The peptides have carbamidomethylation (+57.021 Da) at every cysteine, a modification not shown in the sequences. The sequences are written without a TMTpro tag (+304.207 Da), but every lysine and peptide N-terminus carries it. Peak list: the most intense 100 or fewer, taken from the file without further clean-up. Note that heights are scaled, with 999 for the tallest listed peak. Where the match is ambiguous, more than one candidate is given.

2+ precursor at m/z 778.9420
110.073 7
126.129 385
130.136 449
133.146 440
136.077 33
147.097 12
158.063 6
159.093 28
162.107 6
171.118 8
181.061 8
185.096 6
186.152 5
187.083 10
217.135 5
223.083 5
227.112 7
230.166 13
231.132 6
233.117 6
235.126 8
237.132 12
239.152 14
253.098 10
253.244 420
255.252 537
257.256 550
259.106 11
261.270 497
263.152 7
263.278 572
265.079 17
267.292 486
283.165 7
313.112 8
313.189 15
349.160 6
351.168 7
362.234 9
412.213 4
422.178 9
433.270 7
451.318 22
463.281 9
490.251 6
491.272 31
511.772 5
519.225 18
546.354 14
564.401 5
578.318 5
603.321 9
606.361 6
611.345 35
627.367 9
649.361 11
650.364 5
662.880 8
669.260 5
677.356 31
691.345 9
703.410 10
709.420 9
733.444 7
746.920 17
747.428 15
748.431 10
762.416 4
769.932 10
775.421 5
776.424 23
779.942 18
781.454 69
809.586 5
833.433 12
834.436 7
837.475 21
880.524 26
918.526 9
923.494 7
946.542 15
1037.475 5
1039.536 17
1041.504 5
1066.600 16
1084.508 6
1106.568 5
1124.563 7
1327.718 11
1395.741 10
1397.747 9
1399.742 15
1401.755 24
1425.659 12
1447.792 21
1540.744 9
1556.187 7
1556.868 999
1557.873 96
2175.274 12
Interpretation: GEWVGLCK
Match confidence: 90%
Molecular formula: C58[13C]14H115N13[15N]4O18S
Explained intensity: 42%
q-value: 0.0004
Order not fixed by the main ion series: G5-L6
Identified fragments:
| m/z | ion |
|---|---|
| 126.129 | reporter |
| 130.136 | reporter |
| 133.146 | reporter |
| 159.093 | immonium W |
| 362.234 | b(1) |
| 451.318 | y(1) |
| 463.281 | a(2) |
| 491.272 | b(2) |
| 611.345 | y(2) |
| 649.361 | a(3) |
| 650.364 | a(3) iso1 |
| 677.356 | b(3) |
| 748.431 | a(4) |
| 769.932 | parent-H2O 2+ |
| 776.424 | b(4) |
| 781.454 | y(4) |
| 880.524 | y(5) |
| 1066.600 | y(6) |
| 1106.568 | b(7) |
| 1556.868 | parent |
| 1557.873 | parent iso1 |

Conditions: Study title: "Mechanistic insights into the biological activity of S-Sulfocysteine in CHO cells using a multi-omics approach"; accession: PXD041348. Source organism: Cricetulus griseus. The sample: run type: fraction series; strain: CHO-K1 GS; material: cells; extract: tryptic peptides, high pH reversed-phase fraction; fraction: fraction 3. Proteins were subjected to digestion with trypsin. Instrument | timsTOF Pro.